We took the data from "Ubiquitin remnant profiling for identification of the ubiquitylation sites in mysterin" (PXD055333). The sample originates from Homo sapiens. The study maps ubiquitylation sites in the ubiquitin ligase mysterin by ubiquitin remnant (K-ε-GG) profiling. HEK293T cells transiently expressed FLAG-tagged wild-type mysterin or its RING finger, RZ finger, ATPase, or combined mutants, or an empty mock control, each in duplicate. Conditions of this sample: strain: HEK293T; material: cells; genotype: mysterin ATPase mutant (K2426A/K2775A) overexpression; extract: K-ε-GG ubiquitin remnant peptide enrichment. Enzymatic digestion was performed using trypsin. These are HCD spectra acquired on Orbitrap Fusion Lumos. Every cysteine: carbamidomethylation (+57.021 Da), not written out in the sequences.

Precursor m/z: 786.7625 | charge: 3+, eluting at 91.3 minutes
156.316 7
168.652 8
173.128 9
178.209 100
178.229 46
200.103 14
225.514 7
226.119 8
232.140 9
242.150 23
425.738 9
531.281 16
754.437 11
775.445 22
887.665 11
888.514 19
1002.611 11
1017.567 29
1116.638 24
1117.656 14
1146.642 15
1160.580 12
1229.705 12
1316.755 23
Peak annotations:
  232.140 y2+ +GR
  775.445 y6+
  1017.567 y8+ +EL
  1116.638 y9+ +V
  1316.755 y11+ +SL
  242.150 b2+ +LQ
Suggested sequence: LQAEVLECVSLVELTSLK(+114.04)GR
Est. probability: 90%
Modified residues: a diglycine remnant of ubiquitin on K18
Precursor error: +1.4 ppm
Share of listed intensity explained: 28%
Backbone bonds with an ion: 6 of 19
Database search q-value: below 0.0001
Neutral mass: 2357.266 Da